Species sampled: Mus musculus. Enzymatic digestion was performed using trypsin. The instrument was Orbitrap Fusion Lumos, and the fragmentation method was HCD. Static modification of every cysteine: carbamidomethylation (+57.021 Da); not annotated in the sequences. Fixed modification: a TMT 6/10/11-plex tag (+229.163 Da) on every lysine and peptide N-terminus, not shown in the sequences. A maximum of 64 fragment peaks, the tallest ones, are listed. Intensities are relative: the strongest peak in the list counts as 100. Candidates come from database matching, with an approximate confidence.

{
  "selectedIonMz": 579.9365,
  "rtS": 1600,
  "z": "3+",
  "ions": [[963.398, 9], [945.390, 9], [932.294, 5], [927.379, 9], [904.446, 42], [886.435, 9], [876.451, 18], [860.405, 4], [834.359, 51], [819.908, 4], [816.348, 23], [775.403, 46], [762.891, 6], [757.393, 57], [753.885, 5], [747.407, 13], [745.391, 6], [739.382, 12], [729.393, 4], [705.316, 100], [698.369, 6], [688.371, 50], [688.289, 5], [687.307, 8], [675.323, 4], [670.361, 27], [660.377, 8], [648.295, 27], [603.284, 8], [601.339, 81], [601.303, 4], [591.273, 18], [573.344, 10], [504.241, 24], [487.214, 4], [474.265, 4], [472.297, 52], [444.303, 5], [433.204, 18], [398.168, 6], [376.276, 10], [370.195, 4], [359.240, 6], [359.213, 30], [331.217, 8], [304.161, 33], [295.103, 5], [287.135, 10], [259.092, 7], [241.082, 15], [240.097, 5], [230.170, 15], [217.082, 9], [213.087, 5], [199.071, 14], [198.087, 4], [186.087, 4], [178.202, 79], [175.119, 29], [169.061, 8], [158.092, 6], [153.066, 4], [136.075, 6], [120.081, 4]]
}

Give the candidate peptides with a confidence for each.
ELESSEEGGSAEER
Conf.: 99%

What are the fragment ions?
y1-NH3+ (158.092) | y1+ (175.119) | ES-H2O internal (199.071) | ES internal (217.082) | cleaved tag (230.170) | EE-H2O internal (241.082) | EE internal (259.092) | y2-NH3+ (287.135) | y2+ (304.161) | a1+ (331.217) | b1+ (359.213) | y3+ (433.204) | a2+ (444.303) | b2+ (472.297) | y4-NH3+ (487.214) | y4+ (504.241) | a3+ (573.344) | y5+ (591.273) | b3+ (601.339) | y6+ (648.295) | a4+ (660.377) | b4-H2O+ (670.361) | y7-H2O+ (687.307) | y7-NH3+ (688.289) | b4+ (688.371) | y7+ (705.316) | a5+ (747.407) | b5-H2O+ (757.393) | b5+ (775.403) | y8-H2O+ (816.348) | y8+ (834.359) | a6+ (876.451) | b6-H2O+ (886.435) | b6+ (904.446) | y9-H2O+ (945.390) | y9+ (963.398)

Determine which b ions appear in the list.
b1, b2, b3, b4, b5 and b6.

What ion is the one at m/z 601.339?
Ion: b3+. m/z: 601.339. Corresponds to the first 3 residues (ELE), charge 1+.